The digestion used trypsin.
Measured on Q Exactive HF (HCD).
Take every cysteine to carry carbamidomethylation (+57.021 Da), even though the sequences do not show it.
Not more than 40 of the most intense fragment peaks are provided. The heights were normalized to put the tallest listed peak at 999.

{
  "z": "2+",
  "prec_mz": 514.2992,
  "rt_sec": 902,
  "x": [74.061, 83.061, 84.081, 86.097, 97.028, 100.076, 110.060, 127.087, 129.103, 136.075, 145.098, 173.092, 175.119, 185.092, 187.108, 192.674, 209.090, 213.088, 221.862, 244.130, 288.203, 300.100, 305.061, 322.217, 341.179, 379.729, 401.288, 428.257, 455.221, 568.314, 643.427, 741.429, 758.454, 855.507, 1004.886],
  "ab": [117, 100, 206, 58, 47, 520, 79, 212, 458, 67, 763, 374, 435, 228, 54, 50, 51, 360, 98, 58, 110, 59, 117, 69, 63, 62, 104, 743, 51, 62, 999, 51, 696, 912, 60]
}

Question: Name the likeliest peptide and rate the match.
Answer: ATPDKNLIR
Match confidence: 98%

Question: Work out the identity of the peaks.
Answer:
* 643.427 = y5
* 855.507 = y7
* 145.098 = a2
* 428.257 = y7^2
* 758.454 = y6
* 175.119 = y1
* 173.092 = b2
* 213.088 = PD internal
* 185.092 = PD-CO internal
* 84.081 = Imm-K-NH3
* 74.061 = Imm-T
* 288.203 = y2
* 401.288 = y3
* 322.217 = y5^2
* 379.729 = y6^2
* 568.314 = PDKNL internal
* 86.097 = Imm-L/I
* 244.130 = DK internal
* 741.429 = y6-NH3

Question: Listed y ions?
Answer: y1, y2, y3, y5, y6 and y7.

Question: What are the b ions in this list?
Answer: b2.